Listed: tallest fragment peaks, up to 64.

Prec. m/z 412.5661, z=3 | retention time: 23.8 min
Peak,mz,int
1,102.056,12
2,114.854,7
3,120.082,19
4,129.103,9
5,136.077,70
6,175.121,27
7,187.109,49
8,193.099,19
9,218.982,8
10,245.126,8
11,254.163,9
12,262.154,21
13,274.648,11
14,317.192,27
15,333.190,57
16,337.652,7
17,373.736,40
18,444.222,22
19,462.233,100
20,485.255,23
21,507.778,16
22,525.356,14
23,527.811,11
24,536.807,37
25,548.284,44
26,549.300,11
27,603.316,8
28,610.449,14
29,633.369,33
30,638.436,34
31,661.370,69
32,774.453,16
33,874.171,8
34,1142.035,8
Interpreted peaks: imm. E at 102.056 | imm. Y at 136.077 | y1 at 175.121 | y2-NH3 at 245.126 | y2 at 262.154 | b4²⁺ at 274.648 | y3 at 333.190 | y4-H2O at 444.222 | y4 at 462.233 | y9-H2O²⁺ at 527.811 | y9²⁺ at 536.807 | b4 at 548.284 | b5 at 661.370 | b6 at 774.453
Proposed peptides:
#1 YLRDLLEASR	near certain
PTMs: none; Molecular formula: C54H90N16O17; Stretches of unproven order: L2-D4

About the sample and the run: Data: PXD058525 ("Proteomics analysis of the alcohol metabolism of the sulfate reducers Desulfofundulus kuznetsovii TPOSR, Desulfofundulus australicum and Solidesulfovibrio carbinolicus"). Sample conditions: material: cells; genotype: wild type; treatment: electron donor: ethanol; dose: 20 mM; medium: sulfate basal medium with cobalt and vitamin B12; time: mid-exponential phase. Proteins were digested with trypsin. Mass spectrometer Orbitrap Exploris 480, fragmentation HCD.